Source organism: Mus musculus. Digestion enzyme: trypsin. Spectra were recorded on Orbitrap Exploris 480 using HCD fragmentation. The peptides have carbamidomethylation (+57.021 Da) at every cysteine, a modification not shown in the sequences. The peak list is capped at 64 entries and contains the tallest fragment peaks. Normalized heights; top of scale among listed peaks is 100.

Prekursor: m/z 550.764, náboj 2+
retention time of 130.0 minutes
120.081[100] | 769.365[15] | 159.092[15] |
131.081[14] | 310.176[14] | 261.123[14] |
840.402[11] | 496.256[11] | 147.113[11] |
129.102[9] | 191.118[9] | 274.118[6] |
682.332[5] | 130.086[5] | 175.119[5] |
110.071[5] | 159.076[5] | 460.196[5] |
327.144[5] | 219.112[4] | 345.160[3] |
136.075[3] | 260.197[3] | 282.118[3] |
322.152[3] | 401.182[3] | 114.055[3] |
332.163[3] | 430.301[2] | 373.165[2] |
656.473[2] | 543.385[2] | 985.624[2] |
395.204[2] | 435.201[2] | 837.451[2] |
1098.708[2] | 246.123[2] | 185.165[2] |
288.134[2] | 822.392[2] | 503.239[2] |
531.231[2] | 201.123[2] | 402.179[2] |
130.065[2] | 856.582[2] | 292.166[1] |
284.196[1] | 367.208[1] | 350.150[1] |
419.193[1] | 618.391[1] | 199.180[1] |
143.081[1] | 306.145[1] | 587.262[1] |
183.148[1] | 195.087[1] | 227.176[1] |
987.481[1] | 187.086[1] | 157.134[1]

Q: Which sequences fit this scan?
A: [Acetyl]-AFASWWYK [99%]

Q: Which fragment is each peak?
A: 120.081: imm F, 769.365: y5, 159.092: imm W, 310.176: y2, 261.123: b2, 840.402: y6, 496.256: y3, 147.113: y1, 129.102: y1-H2O, 191.118: FA-CO internal, 274.118: SW internal, 682.332: y4, 130.086: y1-NH3, 460.196: SWW internal, 219.112: FA internal, 136.075: imm Y, 322.152: WY-CO internal, 401.182: b4-H2O, 114.055: b1, 332.163: b3, 373.165: WW internal, 246.123: SW-CO internal, 288.134: FAS-H2O internal, 822.392: y6-H2O, 531.231: ASWW internal, 292.166: y2-H2O, 350.150: WY internal, 419.193: b4, 306.145: FAS internal, 587.262: b5-H2O, 987.481: y7
Apparently also in the isolation window: SALSGHLETVILGLLK (3+), giving 159.076: b2, 260.197: y2, 430.301: y4, 543.385: y5, 656.473: y6, 856.582: y8, 985.624: y9, 1098.708: y10